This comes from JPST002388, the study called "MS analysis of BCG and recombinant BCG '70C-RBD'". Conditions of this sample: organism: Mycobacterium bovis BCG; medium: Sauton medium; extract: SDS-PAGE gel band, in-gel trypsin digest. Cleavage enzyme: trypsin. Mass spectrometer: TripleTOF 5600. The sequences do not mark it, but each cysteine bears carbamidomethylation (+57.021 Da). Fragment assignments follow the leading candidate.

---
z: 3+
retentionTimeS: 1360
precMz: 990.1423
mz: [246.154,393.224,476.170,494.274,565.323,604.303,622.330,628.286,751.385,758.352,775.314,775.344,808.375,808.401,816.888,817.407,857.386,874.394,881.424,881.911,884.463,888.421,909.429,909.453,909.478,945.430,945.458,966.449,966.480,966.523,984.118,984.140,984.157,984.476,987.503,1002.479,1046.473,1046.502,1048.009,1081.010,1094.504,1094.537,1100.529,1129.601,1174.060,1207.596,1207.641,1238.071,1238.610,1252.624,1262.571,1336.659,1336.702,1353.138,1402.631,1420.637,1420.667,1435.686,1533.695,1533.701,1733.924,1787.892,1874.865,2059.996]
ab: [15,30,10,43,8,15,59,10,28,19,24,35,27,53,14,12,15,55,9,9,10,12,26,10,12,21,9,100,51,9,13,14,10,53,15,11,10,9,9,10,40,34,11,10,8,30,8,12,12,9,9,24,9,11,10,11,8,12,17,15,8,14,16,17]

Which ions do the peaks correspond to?
y2 = 246.15 | y3 = 393.22 | y4 = 494.27 | y5 = 565.32 | y12^2 = 604.30 | y6 = 622.33 | y7 = 751.39 | b7 = 775.31 | y8 = 808.40 | y16-NH3^2 = 816.89 | b8-NH3 = 857.39 | b8 = 874.39 | b9-CH4SO = 881.42 | y9 = 909.45 | b9 = 945.43 | y10 = 966.45 | parent-H2O^3 = 984.14 | parent-NH3^3 = 984.48 | b10 = 1046.47 | y21^2 = 1048.01 | y11 = 1094.54 | y12 = 1207.60 | b12 = 1262.57 | y13 = 1336.66 | b14-H2O = 1402.63 | b14 = 1420.64 | y14 = 1435.69 | b15 = 1533.70 | b18 = 1874.87 | b20 = 2060.00

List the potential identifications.
AEVDM[+15.9949]NVVATDTGTLVEIQGTGEGATFAR
Match confidence: confident, 99%
Other possibilities: none

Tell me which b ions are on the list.
b7, b8, b9, b10, b12, b14, b15, b18 and b20.